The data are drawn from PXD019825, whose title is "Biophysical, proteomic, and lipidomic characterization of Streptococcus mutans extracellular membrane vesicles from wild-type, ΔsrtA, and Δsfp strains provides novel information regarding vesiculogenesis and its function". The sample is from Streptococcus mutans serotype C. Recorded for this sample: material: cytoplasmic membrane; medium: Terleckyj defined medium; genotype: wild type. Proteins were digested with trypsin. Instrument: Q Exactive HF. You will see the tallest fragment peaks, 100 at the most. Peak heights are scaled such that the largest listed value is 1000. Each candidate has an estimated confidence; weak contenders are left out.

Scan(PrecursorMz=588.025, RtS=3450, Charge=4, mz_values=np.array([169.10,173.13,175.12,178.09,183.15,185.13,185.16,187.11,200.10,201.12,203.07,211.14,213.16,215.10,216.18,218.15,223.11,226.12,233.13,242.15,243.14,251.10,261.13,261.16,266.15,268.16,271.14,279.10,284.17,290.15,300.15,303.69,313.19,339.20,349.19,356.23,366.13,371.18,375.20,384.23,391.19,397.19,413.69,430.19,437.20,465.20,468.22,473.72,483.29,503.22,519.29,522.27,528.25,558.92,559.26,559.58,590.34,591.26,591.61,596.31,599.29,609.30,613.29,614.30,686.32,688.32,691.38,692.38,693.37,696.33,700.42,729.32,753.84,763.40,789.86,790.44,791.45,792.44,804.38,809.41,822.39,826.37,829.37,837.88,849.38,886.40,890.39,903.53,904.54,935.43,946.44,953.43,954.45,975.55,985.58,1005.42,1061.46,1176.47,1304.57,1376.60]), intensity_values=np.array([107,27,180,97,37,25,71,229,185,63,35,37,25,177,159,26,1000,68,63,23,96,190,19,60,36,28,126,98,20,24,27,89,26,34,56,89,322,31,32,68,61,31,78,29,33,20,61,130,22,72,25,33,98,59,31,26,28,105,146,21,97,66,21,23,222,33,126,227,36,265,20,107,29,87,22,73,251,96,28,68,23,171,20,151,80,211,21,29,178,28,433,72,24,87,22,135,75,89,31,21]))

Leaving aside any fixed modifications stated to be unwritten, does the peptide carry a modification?
The answer is no.

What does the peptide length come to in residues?
21 residues.

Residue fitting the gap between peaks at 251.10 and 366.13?
That is a gap of 115.03, so it matches aspartate (D) (residue mass 115.03).

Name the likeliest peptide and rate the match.
1) SYDVLPPAMAKDDPYSAHTDR (prob. 99%)

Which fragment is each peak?
223.11 a2
946.44 y8
366.13 b3
686.32 y6
886.40 y16 2+
251.10 b2
175.12 y1
837.88 y15 2+
473.72 y8 2+
528.25 y4
599.29 y5
1176.47 y10
849.38 y7
1061.46 y9
391.19 y3
468.22 internal PPAMA
558.92 y15 3+
266.15 internal PPA
688.32 y12 2+
437.20 a4
397.19 internal PPAM
371.18 internal PAMA
1304.57 y11
430.19 internal AKDD
753.84 y13 2+
300.15 y5 2+
290.15 y2
614.30 internal PAMAKD
829.37 y15-NH3 2+
465.20 b4
Likely co-fragmented peptide: AGAALVTAGLMAK, charge 2, m/z 587.34; its peaks: b3 200.10, y2 218.15, b4 271.14, y3 349.19, b5 384.23, b6 483.29, y5 519.29, y7 691.38, y8 790.44, y9 903.53